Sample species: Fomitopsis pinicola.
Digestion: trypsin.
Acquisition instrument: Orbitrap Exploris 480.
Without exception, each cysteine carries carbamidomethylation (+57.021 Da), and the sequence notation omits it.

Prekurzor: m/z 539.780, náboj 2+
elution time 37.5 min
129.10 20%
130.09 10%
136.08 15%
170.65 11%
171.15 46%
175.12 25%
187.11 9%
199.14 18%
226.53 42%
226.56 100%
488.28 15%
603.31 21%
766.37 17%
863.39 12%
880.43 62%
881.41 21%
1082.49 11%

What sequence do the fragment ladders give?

The precursor sits at m/z 539.780 with charge 2+, so the neutral mass is 1077.545 Da.

y ions: C-terminus first, starting mass water plus a proton (19.018):
y1 175.12: +156.10 = R
y ion 488.28: +313.16 = a gap, left open
y ion 603.31: +115.03 = D
y ion 766.37: +163.06 = Y
y ion 880.43: +114.06 = N
What remains between the final y ion and the whole peptide (MH+)? 198.12 = possibly V + V

The steps fix [198.12]NYD[313.16]R, where a mass stands for residues that they leave open.

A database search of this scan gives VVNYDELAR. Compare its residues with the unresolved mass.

VV weighs 198.137, for the gap of 198.12.
ELA weighs 313.164, for the gap of 313.16.
Peptide mass: 1077.545 Da (calculated).

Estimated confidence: firm, 99%
Peak assignments:
m/z 880.43: y7
m/z 171.15: a2
m/z 175.12: y1
m/z 603.31: y5
m/z 199.14: b2
m/z 766.37: y6
m/z 488.28: y4
m/z 136.08: Imm-Y
m/z 863.39: y7-NH3